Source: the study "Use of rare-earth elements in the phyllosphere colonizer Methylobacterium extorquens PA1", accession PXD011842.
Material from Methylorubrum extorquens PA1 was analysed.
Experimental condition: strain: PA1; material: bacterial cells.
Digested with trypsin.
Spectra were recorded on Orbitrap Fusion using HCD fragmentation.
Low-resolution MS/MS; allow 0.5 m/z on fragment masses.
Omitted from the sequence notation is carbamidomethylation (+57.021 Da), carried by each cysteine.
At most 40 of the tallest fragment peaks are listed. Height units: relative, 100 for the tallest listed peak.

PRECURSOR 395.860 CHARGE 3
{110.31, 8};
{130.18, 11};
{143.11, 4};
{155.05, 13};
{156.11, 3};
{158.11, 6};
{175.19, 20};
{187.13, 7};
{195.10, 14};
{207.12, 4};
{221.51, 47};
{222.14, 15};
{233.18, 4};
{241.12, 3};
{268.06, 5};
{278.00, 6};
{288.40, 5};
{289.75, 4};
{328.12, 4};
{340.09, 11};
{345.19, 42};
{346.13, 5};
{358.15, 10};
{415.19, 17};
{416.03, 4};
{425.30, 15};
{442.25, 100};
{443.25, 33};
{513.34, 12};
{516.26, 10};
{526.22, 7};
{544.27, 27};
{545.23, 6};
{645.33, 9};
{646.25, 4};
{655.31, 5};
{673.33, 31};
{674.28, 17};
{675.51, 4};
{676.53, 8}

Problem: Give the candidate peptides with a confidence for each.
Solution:
  HGYGEEAPGIR (near certain)

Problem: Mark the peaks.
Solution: 175.19 [y1+]; 345.19 [y3+]; 442.25 [y4+]; 221.51 [y4++]; 513.34 [y5+]; 195.10 [b2+]; 358.15 [b3+]; 415.19 [b4+]; 544.27 [b5+]; 673.33 [b6+]; 158.11 [y1-NH3+]; 425.30 [y4-NH3+]; 340.09 [b3-H2O+]; 526.22 [b5-H2O+]; 655.31 [b6-H2O+]; 416.03 [b4+ iso1]; 443.25 [y4+ iso1]; 545.23 [b5+ iso1]; 674.28 [b6+ iso1]

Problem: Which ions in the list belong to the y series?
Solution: y1, y3, y4 and y5.

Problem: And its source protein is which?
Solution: Glycerate kinase (KEC54_15440, A0AAX3WA75), residues 86 to 96; it is shared, with other genes numbering 2.